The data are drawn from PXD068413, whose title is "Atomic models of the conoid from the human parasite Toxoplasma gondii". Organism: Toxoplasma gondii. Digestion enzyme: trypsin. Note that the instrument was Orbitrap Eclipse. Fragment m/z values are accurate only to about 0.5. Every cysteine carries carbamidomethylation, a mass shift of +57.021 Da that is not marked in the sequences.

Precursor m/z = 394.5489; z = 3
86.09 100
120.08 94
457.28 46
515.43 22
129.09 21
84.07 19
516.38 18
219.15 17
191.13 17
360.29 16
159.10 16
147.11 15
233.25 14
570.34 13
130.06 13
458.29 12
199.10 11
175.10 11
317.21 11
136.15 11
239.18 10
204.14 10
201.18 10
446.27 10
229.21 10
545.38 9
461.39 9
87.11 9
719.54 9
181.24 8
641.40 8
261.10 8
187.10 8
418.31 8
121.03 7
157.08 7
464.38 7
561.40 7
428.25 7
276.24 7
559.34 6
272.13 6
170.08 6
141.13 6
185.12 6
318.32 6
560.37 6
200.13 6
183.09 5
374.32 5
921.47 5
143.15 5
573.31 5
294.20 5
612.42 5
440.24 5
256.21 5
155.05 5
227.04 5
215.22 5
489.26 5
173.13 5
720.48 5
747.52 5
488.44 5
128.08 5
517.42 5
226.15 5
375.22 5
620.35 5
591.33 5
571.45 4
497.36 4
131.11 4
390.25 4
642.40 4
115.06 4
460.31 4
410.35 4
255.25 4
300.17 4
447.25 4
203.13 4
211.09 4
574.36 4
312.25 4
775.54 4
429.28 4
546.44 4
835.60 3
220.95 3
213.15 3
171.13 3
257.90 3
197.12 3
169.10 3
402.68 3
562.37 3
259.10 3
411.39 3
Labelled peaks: imm. L/I at 86.09 | imm. F at 120.08 | y1-H2O+ at 129.09 | y1+ at 147.11 | a2+ at 233.25 | imm. Y at 136.15 | y4-H2O+ at 446.27 | y8++ at 461.39 | y6+ at 719.54 | b2+ at 261.10 | y4+ at 464.38 | y8+ at 921.47 | y6+ isotope at 720.48 | y5+ at 620.35
Plausible peptides: {"FLSDVRPGYK": "98%"}
PTMs: none
Formula: C55H84N14O15
Calculated monoisotopic mass: 1180.6241 Da
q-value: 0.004
From protein: Glycerol-3-phosphate-acyltransferase (TGRH88_072770, A0A7J6K375)
Residues: 298-307
Protein's organism: Toxoplasma gondii